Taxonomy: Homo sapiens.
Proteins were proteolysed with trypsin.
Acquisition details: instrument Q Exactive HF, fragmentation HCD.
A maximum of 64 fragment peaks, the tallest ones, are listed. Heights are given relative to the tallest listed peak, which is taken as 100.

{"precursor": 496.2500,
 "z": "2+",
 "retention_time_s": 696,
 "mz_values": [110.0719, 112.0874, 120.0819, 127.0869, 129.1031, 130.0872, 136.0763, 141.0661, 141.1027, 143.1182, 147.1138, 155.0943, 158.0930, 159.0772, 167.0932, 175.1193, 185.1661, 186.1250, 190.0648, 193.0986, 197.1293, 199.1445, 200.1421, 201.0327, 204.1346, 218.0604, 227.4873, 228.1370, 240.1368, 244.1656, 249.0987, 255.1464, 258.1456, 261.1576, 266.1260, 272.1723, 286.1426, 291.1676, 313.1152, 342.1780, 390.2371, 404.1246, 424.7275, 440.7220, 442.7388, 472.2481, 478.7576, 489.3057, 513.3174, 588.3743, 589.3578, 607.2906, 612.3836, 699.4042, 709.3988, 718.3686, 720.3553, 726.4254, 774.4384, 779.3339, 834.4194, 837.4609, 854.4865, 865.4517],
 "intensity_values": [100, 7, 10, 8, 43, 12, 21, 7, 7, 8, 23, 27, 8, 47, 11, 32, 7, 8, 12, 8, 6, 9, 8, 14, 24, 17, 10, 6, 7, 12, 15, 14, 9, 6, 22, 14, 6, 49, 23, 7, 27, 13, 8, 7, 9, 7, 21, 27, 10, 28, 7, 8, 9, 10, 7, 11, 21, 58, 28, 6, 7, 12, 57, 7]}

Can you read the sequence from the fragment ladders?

At charge 2+, a precursor m/z of 496.2500 gives a neutral mass of 990.485 Da.

y ions: C-terminus first, starting mass water plus a proton (19.018):
y1 147.1138: +128.0960 = K
y2 204.1346: +57.0208 = G
y3 291.1676: +87.0330 = S
y4 390.2371: +99.0695 = V
y5 489.3057: +99.0686 = V
y6 588.3743: +99.0686 = V
y7 774.4384: +186.0641 = E(+57.02)
Last y ion to whole peptide (MH+): 217.05 = a gap that could be C(+57.02) + G

Take a proton (1.007) as the start and read the b series from the N-terminus:
b2 218.0604: +217.0531 = a gap that could be C(+57.02) + G
b3 404.1246: +186.0642 = E(+57.02)

These steps get as far as <217.0531>E[Carbamidomethyl]VVVSGK, leaving the gaps open.

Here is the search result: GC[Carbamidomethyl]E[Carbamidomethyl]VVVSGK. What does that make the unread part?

- GC[Carbamidomethyl]: calculated 217.052, observed 217.0531
Whole peptide: calculated 990.480 Da, measured 990.485.

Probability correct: 0.90
Peak annotations:
291.1676 y3
129.1031 y1-H2O
588.3743 y6
774.4384 y7
390.2371 y4
489.3057 y5
204.1346 y2
147.1138 y1
218.0604 b2
404.1246 b3
190.0648 a2
130.0872 y1-NH3
186.1250 y2-H2O